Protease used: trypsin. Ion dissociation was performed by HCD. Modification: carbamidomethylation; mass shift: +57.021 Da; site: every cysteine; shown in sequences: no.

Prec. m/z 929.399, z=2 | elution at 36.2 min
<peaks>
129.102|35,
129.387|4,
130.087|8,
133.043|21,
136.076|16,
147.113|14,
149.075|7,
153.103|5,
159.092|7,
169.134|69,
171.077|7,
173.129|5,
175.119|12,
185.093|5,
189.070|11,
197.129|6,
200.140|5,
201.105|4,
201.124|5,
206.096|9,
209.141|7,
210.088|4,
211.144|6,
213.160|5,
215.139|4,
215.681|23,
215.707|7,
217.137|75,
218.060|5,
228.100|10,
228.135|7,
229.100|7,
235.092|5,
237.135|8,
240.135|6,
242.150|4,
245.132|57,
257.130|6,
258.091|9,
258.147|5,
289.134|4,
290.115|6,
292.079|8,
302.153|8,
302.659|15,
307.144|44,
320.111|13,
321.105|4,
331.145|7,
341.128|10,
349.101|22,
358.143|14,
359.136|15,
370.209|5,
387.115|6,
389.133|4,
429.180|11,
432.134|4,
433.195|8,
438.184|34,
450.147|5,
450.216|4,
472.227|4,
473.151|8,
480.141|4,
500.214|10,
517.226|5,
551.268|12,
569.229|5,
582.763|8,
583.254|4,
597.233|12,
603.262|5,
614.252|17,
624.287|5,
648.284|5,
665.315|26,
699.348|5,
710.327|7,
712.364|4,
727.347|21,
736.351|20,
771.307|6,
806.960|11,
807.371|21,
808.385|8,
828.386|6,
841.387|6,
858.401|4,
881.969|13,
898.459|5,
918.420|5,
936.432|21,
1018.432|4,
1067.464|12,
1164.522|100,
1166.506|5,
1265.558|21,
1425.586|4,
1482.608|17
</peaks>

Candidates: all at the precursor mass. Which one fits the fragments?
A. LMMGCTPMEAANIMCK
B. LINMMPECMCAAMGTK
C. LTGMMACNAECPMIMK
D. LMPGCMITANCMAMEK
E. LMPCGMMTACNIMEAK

A - LMMGCTPMEAANIMCK. Count the b and y ions that match: 16 for A, 1 for B, 2 for C, 2 for D and 3 for E.

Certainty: very high, 99%
Peak assignments: 1164.522: y10, 217.137: a2, 245.132: b2, 307.144: y2, 129.102: y1-H2O, 438.184: y3, 665.315: y5, 349.101: int MGC, 936.432: y8, 133.043: imm C(cam), 807.371: y7, 1265.558: y11, 736.351: y6, 1482.608: y13, 359.136: int CTP, 147.113: y1, 358.143: int PME, 320.111: int MMG, 551.268: y4, 1067.464: y9, 429.180: int PMEA, 189.070: int MG, 500.214: int PMEAA, 341.128: int CTP-H2O, 130.087: y1-NH3, 582.763: y10 2+, 292.079: int MC, 433.195: b4, 229.100: int PM, 228.135: int NI, 290.115: y2-NH3, 648.284: y5-NH3, 918.420: y8-H2O, 218.060: int GC, 624.287: y11-H2O 2+, 370.209: int AANI, 200.140: int NI-CO, 450.147: int MGCT, 289.134: y2-H2O, 201.105: int PM-CO, 480.141: int MMGC, 1425.586: y12